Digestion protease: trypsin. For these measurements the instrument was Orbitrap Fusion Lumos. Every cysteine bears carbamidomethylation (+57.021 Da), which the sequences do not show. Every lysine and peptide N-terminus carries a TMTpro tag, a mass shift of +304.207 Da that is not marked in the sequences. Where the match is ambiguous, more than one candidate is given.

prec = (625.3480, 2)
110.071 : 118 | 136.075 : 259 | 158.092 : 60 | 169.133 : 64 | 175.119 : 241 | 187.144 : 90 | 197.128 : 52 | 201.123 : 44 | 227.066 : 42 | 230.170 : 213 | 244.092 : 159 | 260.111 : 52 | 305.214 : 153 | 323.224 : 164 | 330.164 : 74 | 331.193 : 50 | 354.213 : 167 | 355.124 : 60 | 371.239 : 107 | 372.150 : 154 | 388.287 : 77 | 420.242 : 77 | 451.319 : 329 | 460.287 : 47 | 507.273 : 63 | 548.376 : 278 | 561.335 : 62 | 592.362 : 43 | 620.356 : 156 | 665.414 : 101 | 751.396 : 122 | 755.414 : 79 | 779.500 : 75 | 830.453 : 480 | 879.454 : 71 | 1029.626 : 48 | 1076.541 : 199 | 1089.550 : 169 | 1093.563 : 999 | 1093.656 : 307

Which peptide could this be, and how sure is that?
DSLMQPVR
Posterior probability: 99%

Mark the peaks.
ion	m/z
y1	175.119
y3	371.239
y7	830.453
b1	420.242
b2	507.273
b3	620.356
b4	751.396
b5	879.454
y1-NH3	158.092
y3-NH3	354.213
a3	592.362
intact tag	305.214